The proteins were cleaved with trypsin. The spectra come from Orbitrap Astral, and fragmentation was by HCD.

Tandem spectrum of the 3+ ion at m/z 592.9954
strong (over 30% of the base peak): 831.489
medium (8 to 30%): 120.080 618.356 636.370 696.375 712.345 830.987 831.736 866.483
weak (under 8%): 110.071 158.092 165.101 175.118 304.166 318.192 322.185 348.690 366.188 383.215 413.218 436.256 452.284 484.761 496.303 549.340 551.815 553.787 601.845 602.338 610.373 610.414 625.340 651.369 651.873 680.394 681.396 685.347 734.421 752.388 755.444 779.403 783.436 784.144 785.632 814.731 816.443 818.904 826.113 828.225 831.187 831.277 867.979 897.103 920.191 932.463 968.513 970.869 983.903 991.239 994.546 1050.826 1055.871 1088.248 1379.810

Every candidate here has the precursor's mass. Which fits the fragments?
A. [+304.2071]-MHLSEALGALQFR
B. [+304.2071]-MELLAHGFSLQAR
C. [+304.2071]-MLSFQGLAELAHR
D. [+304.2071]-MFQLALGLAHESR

C, namely [+304.2071]-MLSFQGLAELAHR. b and y ions matched to peaks: 3 for A, 3 for B, 13 for C and 2 for D.

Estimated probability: 99%
Ions assigned: immonium H (110.071); immonium F (120.080); y1-NH3 (158.092); y1 (175.118); y5-H2O++ (304.166); internal LAH (322.185); y6++ (348.690); y3-NH3 (366.188); y3 (383.215); b1 (436.256); y4 (496.303); b2 (549.340); b3-H2O (618.356); y5 (625.340); b3 (636.370); y6 (696.375); a4 (755.444); b4 (783.436); y8 (866.483); b6 (968.513); y9 (994.546)